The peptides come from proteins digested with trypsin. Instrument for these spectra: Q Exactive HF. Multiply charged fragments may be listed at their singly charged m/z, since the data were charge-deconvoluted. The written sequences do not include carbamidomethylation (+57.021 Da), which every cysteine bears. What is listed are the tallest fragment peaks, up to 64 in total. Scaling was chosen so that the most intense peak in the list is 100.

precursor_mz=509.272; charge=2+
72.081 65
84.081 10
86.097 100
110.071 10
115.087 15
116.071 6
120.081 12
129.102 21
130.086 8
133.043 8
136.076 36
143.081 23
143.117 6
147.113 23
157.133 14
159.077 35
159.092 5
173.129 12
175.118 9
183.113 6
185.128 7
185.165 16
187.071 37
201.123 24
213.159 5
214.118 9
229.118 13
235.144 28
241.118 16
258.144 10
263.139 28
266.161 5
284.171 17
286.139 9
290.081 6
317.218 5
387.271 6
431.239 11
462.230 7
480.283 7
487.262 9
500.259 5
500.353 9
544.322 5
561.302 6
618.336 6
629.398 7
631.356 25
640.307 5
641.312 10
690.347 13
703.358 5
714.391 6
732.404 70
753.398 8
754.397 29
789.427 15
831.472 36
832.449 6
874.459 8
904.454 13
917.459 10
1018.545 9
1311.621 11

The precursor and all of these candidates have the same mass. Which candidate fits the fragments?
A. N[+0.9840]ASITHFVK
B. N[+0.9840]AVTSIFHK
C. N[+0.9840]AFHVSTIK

Answer: B (N[+0.9840]AVTSIFHK).

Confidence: 95%
Matched peaks: Imm-L/I (86.097), y6 (732.404), Imm-V (72.081), b2 (187.071), y7 (831.472), a2 (159.077), y5 (631.356), int. VT (201.123), y1 (147.113), y1-H2O (129.102), y2 (284.171), int. VT-CO (173.129), Imm-F (120.081), y3 (431.239), Imm-H (110.071), a3 (258.144), Imm-K-NH3 (84.081), b3 (286.139), y1-NH3 (130.086), int. VT-H2O (183.113), y6-H2O (714.391), y2-H2O (266.161), y4 (544.322)